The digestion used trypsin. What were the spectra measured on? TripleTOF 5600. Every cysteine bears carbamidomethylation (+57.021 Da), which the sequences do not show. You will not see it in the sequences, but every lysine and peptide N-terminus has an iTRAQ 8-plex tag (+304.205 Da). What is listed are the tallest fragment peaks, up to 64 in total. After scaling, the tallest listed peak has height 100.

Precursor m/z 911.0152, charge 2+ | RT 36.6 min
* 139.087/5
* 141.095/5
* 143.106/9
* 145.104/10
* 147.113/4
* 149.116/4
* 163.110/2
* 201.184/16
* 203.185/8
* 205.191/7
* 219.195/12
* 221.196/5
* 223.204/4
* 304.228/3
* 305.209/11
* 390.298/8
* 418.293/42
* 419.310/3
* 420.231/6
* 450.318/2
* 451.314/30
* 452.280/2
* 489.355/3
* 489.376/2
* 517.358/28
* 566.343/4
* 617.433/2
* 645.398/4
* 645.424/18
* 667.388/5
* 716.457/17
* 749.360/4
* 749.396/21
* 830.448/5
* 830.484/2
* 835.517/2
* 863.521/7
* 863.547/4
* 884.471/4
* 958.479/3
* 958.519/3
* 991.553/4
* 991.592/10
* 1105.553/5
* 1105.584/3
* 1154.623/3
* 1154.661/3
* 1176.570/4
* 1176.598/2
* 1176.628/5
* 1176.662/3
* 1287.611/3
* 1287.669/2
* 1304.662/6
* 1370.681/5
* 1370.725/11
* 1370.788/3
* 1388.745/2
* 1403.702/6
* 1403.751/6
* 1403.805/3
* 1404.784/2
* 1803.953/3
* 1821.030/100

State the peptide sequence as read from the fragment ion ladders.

Converting the precursor at m/z 911.0152 (2+) to neutral mass gives 1820.016 Da.

With water plus a proton (19.018) as the starting point, the y ladder from the C-terminus reads:
y1 451.314: +432.296 = K(+304.21)
y2 566.343: +115.029 = D
y3 667.388: +101.045 = T
y4 830.448: +163.060 = Y
y5 958.519: +128.071 = Q
y6 1105.584: +147.065 = F
y7 1176.628: +71.044 = A
y9 1403.751: +227.123 = perhaps A + R, or L/I + N, or Q + V (order unknown)
Last y -> MH+ (whole peptide): 417.27 = L/I with the terminal +304.21

The b-ion series, read from the N-terminus, with a start of 1.007 (one proton):
b1 418.293: +417.286 = L/I with the terminal +304.21
b2 517.358: +99.065 = V
b3 645.424: +128.066 = Q
b4 716.457: +71.033 = A
b5 863.521: +147.064 = F
b6 991.592: +128.071 = Q
b7 1154.661: +163.069 = Y
b9 1370.725: +216.064 = perhaps D + T, or E + S (order unknown)
From the final b ion to the full peptide (MH+, water subtracted): 432.29 = K(+304.21)

With a calculated mass of 1820.029 Da, LVQAFQYTDK is the matched peptide. Telling L from I takes more than these masses.

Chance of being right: 0.99
Peaks accounted for: 451.314 = y1, 566.343 = y2, 667.388 = y3, 830.448 = y4, 958.519 = y5, 1105.584 = y6, 1176.628 = y7, 1304.662 = y8, 1403.751 = y9, 418.293 = b1, 517.358 = b2, 645.424 = b3, 716.457 = b4, 863.521 = b5, 991.592 = b6, 1154.661 = b7, 1370.725 = b9, 1287.669 = y8-NH3, 390.298 = a1, 489.376 = a2, 617.433 = a3, 1821.030 = precursor, 305.209 = intact tag